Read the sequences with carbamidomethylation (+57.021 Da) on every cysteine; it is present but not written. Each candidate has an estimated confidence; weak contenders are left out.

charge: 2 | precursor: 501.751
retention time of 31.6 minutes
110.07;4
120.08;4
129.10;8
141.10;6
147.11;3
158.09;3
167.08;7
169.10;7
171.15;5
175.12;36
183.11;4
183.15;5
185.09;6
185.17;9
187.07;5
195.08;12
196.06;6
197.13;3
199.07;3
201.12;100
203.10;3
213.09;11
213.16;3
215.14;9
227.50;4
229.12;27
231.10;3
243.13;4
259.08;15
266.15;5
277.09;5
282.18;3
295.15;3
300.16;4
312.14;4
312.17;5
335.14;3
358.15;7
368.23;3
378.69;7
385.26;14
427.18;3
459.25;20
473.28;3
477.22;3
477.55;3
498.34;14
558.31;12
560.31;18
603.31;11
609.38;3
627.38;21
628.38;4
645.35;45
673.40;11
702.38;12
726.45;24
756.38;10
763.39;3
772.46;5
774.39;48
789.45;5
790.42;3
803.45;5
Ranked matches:
* DLESVFHR (confidence 99%)
Modified residues: none
Calculated mass: 1001.4930 Da
Bonds covered: 6 of 7
Measured neutral mass: 1001.487 Da
Residues the ladder does not order: D1-L2
Peaks accounted for: 110.07 -> immonium H, 120.08 -> immonium F, 158.09 -> y1-NH3, 175.12 -> y1, 201.12 -> a2, 215.14 -> int LE-CO, 229.12 -> b2, 243.13 -> int LE, 295.15 -> y2-NH3, 312.17 -> y2, 378.69 -> y6-H2O^2, 427.18 -> b4-H2O, 459.25 -> y3, 558.31 -> y4, 645.35 -> y5, 756.38 -> y6-H2O, 774.39 -> y6
Probable second peptide in the scan: ETVLSALNR, charge 2, m/z 501.78; its peaks: 231.10 -> b2, 473.28 -> y4, 560.31 -> y5, 673.40 -> y6, 772.46 -> y7

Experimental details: Derived from Bos taurus. Sample details: strain: Holstein; material: rumen epithelium. Enzyme: trypsin. Instrument used: Q Exactive HF. Fragmentation used: HCD.